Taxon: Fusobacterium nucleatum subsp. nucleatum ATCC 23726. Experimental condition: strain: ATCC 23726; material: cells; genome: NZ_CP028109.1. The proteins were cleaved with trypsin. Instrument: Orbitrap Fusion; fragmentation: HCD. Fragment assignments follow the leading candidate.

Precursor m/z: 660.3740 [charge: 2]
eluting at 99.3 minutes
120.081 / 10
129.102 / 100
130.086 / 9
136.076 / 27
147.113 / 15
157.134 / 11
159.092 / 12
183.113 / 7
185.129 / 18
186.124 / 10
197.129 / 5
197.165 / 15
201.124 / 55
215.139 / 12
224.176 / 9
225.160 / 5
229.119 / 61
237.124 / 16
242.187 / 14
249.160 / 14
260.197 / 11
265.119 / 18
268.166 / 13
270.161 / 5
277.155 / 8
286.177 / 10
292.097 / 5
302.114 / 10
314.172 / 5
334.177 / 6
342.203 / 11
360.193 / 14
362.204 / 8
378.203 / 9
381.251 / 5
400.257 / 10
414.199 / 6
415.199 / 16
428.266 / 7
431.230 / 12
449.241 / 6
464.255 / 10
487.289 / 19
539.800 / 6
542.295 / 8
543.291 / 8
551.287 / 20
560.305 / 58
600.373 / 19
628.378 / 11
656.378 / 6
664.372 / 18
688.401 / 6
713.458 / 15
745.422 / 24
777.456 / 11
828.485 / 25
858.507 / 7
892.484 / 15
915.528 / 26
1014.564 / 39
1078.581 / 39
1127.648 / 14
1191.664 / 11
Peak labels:
y1-H2O+: 129.102
y1-NH3+: 130.086
y1+: 147.113
immonium W: 159.092
b2-H2O+: 224.176
b2-NH3+: 225.160
b2+: 242.187
y2+: 260.197
int(SGM[+15.9949]): 292.097
y4-CH4SO+: 400.257
int(LWD): 415.199
b3+: 428.266
y4+: 464.255
y5-CH4SO+: 487.289
b4+: 543.291
y5+: 551.287
y6-CH4SO+: 600.373
precursor-CH4SO++: 628.378
b5+: 656.378
y6+: 664.372
y7-CH4SO+: 713.458
y7+: 777.456
y8-CH4SO+: 828.485
y8+: 892.484
y9-CH4SO+: 1014.564
y10-CH4SO+: 1127.648
Peptide candidates:
  KLWDILSGM[+15.9949]LK	0.99
PTMs: oxidation on M9; Elemental formula: C61H102N14O16S; Mass error: +1.2 ppm; Backbone bonds with an ion: 8 of 10; From protein: Formate acetyltransferase (pflB, D5RDZ7); Protein positions: 45-55; Organism: Fusobacterium nucleatum; Residues whose order the peaks leave open: K1-L2, G8-M9
Probable co-eluting peptide: VEIALTYIYGIGKPTSQK, 3+, precursor 661.04. Ions: b2+ 229.119, b3+ 342.203, y3+ 362.204, y5+ 560.305, y6+ 688.401, y7+ 745.422, y8+ 858.507, y9+ 915.528